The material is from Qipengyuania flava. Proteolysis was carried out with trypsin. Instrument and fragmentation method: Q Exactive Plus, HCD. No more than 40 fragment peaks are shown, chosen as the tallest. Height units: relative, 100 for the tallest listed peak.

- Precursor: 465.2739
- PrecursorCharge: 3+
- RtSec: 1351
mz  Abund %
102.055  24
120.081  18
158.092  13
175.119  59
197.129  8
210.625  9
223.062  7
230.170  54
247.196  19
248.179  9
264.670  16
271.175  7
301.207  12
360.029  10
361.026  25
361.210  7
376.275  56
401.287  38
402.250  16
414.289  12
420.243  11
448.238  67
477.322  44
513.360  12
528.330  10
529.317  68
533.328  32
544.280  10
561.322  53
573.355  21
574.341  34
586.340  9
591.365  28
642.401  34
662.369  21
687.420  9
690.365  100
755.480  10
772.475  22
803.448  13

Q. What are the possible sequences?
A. [+229.1629]-W[+31.9898]LELNTK[+229.1629]
Confidence: fairly confident

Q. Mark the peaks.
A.
376.275 → y1
477.322 → y2
591.365 → y3
448.238 → b1
561.322 → b2
690.365 → b3
803.448 → b4
573.355 → y3-18
574.341 → y3-17
687.420 → y4-17
420.243 → a1
533.328 → a2
662.369 → a3
102.055 → immonium E
230.170 → intact tag

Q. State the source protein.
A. Ferredoxin (D0Y83_02865, A0A222ERF9), residues 66 to 72.

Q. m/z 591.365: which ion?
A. m/z 591.365 is y3: the last 3 residues (NTK), charge 1+.